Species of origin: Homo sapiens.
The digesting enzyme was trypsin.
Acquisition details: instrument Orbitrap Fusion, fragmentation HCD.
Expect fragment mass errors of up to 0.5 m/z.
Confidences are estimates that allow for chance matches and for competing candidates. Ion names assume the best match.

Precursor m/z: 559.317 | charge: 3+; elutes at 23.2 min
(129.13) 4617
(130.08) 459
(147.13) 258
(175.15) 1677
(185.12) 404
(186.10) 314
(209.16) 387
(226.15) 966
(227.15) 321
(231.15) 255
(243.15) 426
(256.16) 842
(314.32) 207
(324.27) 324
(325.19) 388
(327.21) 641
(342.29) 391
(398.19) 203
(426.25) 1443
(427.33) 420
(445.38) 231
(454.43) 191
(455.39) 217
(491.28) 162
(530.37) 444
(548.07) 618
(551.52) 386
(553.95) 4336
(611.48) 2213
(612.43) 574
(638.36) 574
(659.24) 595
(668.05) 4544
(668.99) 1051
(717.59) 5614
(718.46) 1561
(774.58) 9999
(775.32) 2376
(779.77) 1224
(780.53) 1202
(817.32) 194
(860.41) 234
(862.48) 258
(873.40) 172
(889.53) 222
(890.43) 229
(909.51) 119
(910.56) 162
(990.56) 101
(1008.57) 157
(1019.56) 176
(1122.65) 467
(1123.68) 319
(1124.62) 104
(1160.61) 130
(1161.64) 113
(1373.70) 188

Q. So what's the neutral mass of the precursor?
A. 1674.929 Da, the result of (m/z minus 1.00728) times 3.

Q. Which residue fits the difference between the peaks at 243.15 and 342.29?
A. The residue matching the gap of 99.14 is valine (V), residue mass 99.07.

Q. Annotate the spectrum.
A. y1 +R = 175.15; y3 +NH = 426.25; y5 +PD = 638.36; y10++ = 611.48; y11++ +L = 668.05; y12++ +V = 717.59; y13++ +N = 774.58; b2 +KN = 243.15; b3 +V = 342.29; b4 +L = 455.39; y7-H2O = 889.53; y7-NH3 = 890.43; y7-H2O++ = 445.38; b2-NH3 = 226.15; b3-H2O = 324.27; b3-NH3 = 325.19; a3 = 314.32

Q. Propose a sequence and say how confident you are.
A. KNVLTNVLRPDNHR - 0.99